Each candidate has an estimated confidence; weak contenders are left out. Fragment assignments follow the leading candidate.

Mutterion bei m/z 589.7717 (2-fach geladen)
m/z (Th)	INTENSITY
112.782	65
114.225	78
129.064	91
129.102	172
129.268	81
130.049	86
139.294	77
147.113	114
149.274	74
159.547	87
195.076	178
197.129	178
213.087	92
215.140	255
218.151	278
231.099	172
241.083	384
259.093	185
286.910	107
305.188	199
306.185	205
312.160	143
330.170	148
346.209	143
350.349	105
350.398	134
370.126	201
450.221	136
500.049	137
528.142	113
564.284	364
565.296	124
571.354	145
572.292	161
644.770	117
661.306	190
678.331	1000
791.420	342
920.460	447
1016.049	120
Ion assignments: 147.113 is y1 +K; 218.151 is y2 +A; 346.209 is y3 +Q; 564.284 is y5 +SM; 678.331 is y6 +N; 791.420 is y7 +I; 920.460 is y8 +E; 259.093 is b2 +EE; 129.102 is y1-H2O; 661.306 is y6-NH3; 241.083 is b2-H2O; 370.126 is b3-H2O; 231.099 is a2
Rank 1: EEEINSMQAK
Confidence: secure
Modified residues: none; Formula: C47H79N13O20S; Bonds covered: 7 of 9; Neutral mass: 1177.529 Da

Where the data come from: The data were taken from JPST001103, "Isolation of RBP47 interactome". The sample analysed here came from Arabidopsis thaliana. Conditions of this sample: material: leaf; extract: anti-GFP immunoprecipitate, on-bead tryptic digest. Peptides were produced with trypsin as the protease. Spectra were acquired on LTQ Orbitrap.